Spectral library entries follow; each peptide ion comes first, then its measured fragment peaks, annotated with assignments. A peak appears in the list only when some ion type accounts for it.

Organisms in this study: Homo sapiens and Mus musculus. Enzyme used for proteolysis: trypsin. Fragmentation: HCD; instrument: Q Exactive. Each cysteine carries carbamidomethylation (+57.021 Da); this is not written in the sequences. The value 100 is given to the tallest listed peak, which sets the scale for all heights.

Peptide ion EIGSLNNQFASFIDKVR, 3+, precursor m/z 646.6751
175.119	53	y1
215.139	37	a2
243.134	13	b2
402.283	22	y3
468.268	22	y8++
517.312	27	y4
541.806	43	y9++
597.327	25	y10-NH3++
605.835	15	y10++
630.392	16	y5
662.854	28	y11++
711.362	41	y12-NH3++
719.877	100	y12++
777.459	17	y6
864.498	45	y7
935.531	53	y8
1082.600	41	y9
Probability: 99%

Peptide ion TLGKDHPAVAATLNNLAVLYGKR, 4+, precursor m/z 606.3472
169.098	13	int(PA)
171.113	14	int(LG)
175.120	50	y1
185.165	15	int(VL-CO)
187.144	91	a2
197.129	19	b2-H2O
213.160	13	int(VL)
215.140	33	b2
228.135	13	int(LN)
229.094	14	int(NN)
244.166	23	a3
360.236	14	y3
523.302	41	y4
531.292	18	b11++
572.813	22	b12-H2O++
581.816	27	b12++
629.357	14	b13-H2O++
636.388	49	y5
652.345	23	b6
695.382	34	b14++
731.379	28	b7-H2O
735.456	65	y6
752.401	50	b15++
800.434	13	b16-NH3++
806.492	100	y7
Probability: 99%